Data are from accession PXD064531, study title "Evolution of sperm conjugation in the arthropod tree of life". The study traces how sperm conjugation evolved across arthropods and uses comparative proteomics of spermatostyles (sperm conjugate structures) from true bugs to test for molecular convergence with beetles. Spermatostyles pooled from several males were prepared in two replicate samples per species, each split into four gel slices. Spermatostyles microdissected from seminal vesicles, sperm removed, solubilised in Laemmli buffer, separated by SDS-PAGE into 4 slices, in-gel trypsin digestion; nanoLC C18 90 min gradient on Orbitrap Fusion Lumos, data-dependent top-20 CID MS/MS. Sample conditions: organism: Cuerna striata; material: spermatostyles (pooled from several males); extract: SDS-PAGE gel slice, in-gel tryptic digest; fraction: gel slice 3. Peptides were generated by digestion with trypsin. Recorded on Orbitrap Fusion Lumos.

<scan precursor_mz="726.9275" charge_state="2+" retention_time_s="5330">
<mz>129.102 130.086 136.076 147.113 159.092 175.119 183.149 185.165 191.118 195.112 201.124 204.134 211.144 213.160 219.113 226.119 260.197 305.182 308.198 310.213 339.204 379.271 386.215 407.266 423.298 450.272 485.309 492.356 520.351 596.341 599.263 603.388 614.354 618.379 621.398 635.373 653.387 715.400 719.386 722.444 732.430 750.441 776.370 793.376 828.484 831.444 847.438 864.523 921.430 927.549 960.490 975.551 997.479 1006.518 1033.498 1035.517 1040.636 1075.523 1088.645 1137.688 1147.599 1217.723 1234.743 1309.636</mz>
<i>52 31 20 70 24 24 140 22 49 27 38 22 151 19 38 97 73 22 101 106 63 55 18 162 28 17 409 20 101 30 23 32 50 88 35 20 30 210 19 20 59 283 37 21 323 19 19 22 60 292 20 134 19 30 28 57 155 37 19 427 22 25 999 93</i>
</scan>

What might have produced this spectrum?
FAPPLVITEPQLK (confident, 99%)

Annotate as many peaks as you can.
147.113 y(1), 260.197 y(2), 485.309 y(4), 614.354 y(5), 715.400 y(6), 828.484 y(7), 927.549 y(8), 1040.636 y(9), 1137.688 y(10), 1234.743 y(11), 653.387 y(12)++, 219.113 b(2), 129.102 y(1)-H2O, 130.086 y(1)-NH3, 596.341 y(5)-H2O, 1217.723 y(11)-NH3, 191.118 a(2), 183.149 int. PL-CO, 185.165 int. LV-CO, 195.112 int. PP, 211.144 int. PL, 213.160 int. LV, 226.119 int. PQ, 308.198 int. PPL, 310.213 int. PLV, 339.204 int. PQL, 407.266 int. PPLV, 423.298 int. PLVI, 520.351 int. PPLVI, 621.398 int. PPLVIT

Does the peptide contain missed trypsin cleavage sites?
None.

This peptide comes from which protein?
Ornithine aminotransferase (g.37110, A0A1B6GNX8, Cuerna arida), residues 430 to 442 (not unique: other genes encoding it, 1).

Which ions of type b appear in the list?
b2.